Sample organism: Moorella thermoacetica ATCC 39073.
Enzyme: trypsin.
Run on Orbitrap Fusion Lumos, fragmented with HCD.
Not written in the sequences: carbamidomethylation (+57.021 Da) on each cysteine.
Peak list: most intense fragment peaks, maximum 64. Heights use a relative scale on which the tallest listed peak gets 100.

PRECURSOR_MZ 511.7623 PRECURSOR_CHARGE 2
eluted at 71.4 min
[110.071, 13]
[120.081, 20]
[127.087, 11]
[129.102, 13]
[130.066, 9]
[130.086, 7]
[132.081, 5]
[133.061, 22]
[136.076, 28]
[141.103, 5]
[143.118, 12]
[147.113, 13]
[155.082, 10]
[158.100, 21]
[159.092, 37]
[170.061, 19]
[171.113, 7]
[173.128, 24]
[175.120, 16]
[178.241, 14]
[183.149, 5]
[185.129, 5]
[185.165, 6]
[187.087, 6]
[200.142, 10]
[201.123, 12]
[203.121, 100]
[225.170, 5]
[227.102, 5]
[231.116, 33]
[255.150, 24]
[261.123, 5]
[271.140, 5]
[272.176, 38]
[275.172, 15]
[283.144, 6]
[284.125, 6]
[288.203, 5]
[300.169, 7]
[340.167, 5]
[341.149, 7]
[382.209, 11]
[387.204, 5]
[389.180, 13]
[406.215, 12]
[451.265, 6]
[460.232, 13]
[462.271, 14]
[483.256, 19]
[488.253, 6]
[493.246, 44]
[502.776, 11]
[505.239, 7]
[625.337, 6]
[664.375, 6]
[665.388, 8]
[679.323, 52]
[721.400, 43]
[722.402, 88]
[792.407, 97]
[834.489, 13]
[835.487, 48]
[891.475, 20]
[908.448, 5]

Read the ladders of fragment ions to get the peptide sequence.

The precursor sits at m/z 511.7623 with charge 2+, so the neutral mass is 1021.510 Da.

y series | from C-terminus | start H2O + H+ (19.018):
y1 147.113: +128.095 = K
y? 275.172: +128.059 = a gap that fits Q, or A + G (order open)
y? 406.215: +131.043 = M
y? 493.246: +87.031 = S
y? 679.323: +186.077 = W
y? 792.407: +113.084 = L/I
y? 891.475: +99.068 = V
From the final y ion to the full peptide (MH+): 131.04 = M

Putting the steps together: MVLWSM[128.059 Da]K. This is not a full sequence. Each L may be isoleucine.

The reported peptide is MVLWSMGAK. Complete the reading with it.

128.059 Da is GA, whose residues add up to 128.059.
Peptide mass: 1021.509 Da (calculated).

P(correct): 0.99
What each peak is:
* 147.113 = y1
* 275.172 = y3
* 406.215 = y4
* 493.246 = y5
* 679.323 = y6
* 340.167 = y6²⁺
* 792.407 = y7
* 891.475 = y8
* 231.116 = b2
* 129.102 = y1-H2O
* 130.086 = y1-NH3
* 201.123 = y2-NH3
* 389.180 = y4-NH3
* 203.121 = a2
* 387.204 = internal LWS
* 159.092 = immonium W
Likely also present: WLGNVLYR (2+), giving y1 175.120, b2 300.169, y3 451.265, y5 664.375, y6 721.400, y7 834.489